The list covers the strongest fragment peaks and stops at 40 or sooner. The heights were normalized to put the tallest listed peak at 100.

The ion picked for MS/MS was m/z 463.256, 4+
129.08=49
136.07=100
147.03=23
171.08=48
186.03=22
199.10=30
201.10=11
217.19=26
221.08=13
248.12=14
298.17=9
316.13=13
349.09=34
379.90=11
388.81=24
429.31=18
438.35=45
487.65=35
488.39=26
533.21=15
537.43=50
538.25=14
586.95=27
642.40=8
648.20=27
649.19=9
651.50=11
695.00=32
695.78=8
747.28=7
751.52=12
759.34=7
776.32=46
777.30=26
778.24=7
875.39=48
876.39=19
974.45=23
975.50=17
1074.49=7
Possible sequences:
#1 YGQISEVVVVKDRETK: 99%
PTMs: none; Theoretical neutral mass: 1848.9945 Da
What each peak is:
129.08=49 y1-18
136.07=100 imm Y
147.03=23 y1
171.08=48 ?
186.03=22 ?
199.10=30 ?
201.10=11 ?
217.19=26 ?
221.08=13 b2
248.12=14 y2
298.17=9 ?
316.13=13 ?
349.09=34 b3
379.90=11 ?
388.81=24 y6^2
429.31=18 ?
438.35=45 y7^2 or b8^2
487.65=35 y8^2
488.39=26 b9^2
533.21=15 y4
537.43=50 y9^2
538.25=14 ?
586.95=27 y10^2
642.40=8 y11-18^2
648.20=27 y5
649.19=9 y5 iso1
651.50=11 y11^2
695.00=32 y12^2
695.78=8 ?
747.28=7 ?
751.52=12 y13^2
759.34=7 ?
776.32=46 y6
777.30=26 ?
778.24=7 ?
875.39=48 y7
876.39=19 ?
974.45=23 y8
975.50=17 ?
1074.49=7 b10

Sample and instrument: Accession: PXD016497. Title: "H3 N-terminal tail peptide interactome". The analysed material came from Xenopus laevis. Conditions of this sample: material: egg extract; extract: biotinylated H3.3 N-terminal tail peptide pull-down, streptavidin beads. Proteolysis was carried out with trypsin. Spectra from Orbitrap Fusion, fragmentation method HCD. Fragments were measured at unit resolution, so match them within 0.5 m/z.